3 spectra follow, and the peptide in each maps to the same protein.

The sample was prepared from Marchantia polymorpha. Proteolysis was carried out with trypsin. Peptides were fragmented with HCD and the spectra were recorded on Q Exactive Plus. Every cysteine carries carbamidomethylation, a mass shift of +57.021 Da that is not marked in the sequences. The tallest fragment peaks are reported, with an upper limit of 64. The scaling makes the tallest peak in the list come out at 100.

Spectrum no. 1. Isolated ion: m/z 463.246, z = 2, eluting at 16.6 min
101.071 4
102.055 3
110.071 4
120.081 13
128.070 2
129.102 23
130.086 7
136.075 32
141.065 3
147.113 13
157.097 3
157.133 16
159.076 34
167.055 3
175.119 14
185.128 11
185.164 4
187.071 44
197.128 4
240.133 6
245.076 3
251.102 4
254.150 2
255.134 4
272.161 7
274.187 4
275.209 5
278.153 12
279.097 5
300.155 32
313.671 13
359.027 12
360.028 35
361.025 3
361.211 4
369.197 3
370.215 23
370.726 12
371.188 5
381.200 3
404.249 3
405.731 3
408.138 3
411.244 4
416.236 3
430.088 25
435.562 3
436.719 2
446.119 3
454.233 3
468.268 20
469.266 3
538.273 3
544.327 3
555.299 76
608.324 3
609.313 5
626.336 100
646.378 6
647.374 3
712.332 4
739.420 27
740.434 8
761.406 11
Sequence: DALASGHVR [99%]
Explained peaks: 175.119: y1, 274.187: y2, 411.244: y3, 468.268: y4, 555.299: y5, 278.153: y5^2, 626.336: y6, 313.671: y6^2, 739.420: y7, 370.215: y7^2, 405.731: y8^2, 187.071: b2, 300.155: b3, 371.188: b4, 538.273: y5-NH3, 608.324: y6-H2O, 609.313: y6-NH3, 361.211: y7-H2O^2, 159.076: a2, 272.161: a3, 157.133: internal-AL-CO, 185.128: internal-AL, 110.071: imm H

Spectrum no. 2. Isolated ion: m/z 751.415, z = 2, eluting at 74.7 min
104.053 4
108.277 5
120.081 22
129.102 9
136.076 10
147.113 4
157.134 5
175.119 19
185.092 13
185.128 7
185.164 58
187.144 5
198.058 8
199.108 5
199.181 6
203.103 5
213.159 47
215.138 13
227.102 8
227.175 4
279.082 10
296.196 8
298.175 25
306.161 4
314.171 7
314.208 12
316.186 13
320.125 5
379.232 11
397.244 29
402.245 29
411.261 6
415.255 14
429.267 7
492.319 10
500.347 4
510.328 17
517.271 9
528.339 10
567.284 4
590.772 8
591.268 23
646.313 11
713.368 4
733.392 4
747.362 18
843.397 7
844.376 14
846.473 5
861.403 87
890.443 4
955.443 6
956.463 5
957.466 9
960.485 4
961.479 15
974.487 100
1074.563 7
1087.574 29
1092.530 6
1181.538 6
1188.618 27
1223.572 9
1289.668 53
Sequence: VITTLINTEDGGIR [99%]
Explained peaks: 175.119: y1, 402.245: y4, 517.271: y5, 646.313: y6, 747.362: y7, 861.403: y8, 974.487: y9, 1087.574: y10, 1188.618: y11, 1289.668: y12, 213.159: b2, 314.208: b3, 415.255: b4, 528.339: b5, 843.397: y8-H2O, 844.376: y8-NH3, 957.466: y9-NH3, 296.196: b3-H2O, 397.244: b4-H2O, 510.328: b5-H2O, 185.164: a2, 500.347: a5, 185.092: internal-TT-H2O, 187.144: internal-IT-CO, 199.181: internal-LI-CO, 203.103: internal-TT, 215.138: internal-IT, 227.175: internal-LI, 298.175: internal-ITT-H2O, 316.186: internal-ITT, 429.267: internal-ITTL

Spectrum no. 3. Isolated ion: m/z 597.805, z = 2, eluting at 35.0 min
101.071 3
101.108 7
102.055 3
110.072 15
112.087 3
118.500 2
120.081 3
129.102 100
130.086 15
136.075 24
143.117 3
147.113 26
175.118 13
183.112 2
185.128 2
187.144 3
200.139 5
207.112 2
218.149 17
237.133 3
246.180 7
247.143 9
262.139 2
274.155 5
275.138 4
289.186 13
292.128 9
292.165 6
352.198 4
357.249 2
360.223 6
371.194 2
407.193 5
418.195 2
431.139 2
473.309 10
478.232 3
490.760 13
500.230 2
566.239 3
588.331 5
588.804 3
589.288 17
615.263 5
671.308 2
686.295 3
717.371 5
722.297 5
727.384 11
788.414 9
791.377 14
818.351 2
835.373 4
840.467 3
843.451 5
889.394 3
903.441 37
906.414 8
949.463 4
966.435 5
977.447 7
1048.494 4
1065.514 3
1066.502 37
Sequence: KYDAEDLAAAK [99%]
Explained peaks: 147.113: y1, 218.149: y2, 289.186: y3, 360.223: y4, 473.309: y5, 588.331: y6, 717.371: y7, 788.414: y8, 903.441: y9, 1066.502: y10, 292.165: b2, 407.193: b3, 478.232: b4, 722.297: b6, 835.373: b7, 418.195: b7^2, 906.414: b8, 977.447: b9, 1048.494: b10, 129.102: y1-H2O, 130.086: y1-NH3, 200.139: y2-H2O, 274.155: b2-H2O, 275.138: b2-NH3, 818.351: b7-NH3, 889.394: b8-NH3, 101.108: a1, 949.463: a9, 588.804: precursor-H2O^2, 589.288: precursor-NH3^2, 185.128: internal-LA, 371.194: internal-DLAA, 431.139: internal-DAED, 102.055: imm E, 136.075: imm Y

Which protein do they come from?
TOG domain-containing protein (AXG93_1860s1130, A0A176VEH6).

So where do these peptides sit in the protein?
DALASGHVR (191-199), VITTLINTEDGGIR (230-243), KYDAEDLAAAK (282-292).

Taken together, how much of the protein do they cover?
Coverage by residue: 34 of 353 (10%).